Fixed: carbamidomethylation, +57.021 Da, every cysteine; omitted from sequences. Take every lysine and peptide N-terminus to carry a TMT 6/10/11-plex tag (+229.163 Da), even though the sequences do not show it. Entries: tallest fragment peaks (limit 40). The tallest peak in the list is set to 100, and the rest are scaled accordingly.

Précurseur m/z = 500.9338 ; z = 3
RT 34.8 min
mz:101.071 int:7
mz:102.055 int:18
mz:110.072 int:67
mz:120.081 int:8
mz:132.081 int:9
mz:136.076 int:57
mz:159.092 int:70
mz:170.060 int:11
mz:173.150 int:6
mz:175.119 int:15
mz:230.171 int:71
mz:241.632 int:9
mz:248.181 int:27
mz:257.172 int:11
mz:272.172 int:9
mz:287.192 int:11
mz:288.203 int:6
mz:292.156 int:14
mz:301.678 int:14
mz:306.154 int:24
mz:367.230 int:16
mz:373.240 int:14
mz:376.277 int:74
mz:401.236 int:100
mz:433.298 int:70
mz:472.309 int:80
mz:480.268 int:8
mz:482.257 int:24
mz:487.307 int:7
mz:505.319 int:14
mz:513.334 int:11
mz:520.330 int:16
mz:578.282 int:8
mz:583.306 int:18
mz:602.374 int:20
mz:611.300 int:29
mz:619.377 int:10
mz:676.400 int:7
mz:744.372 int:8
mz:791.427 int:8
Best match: HDEVDGWGK [99%]
Modified residues: only the fixed ones
Precursor error: +1.4 ppm
Explained intensity: 53%
Backbone bonds with an ion: 8 of 8
Residues whose order the peaks leave open: none
Fragment matches:
102.055: E immonium
110.072: H immonium
159.092: W immonium
230.171: whole tag
241.632: b(2)^2
301.678: y(3)-NH3^2
306.154: b(3)^2
367.230: b(1)
376.277: y(1)
433.298: y(2)
482.257: b(2)
583.306: a(3)
611.300: b(3)
619.377: y(3)
676.400: y(4)
791.427: y(5)

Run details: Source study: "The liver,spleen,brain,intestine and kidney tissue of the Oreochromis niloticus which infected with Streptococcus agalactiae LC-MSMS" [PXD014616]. The sample analysed here came from Oreochromis niloticus niloticus. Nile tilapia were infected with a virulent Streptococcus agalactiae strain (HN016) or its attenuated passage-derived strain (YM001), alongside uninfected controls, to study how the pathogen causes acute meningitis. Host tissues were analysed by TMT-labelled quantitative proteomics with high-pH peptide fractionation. Conditions of this sample: fraction: 5. The protease used was trypsin. Spectra were recorded on Q Exactive using HCD fragmentation.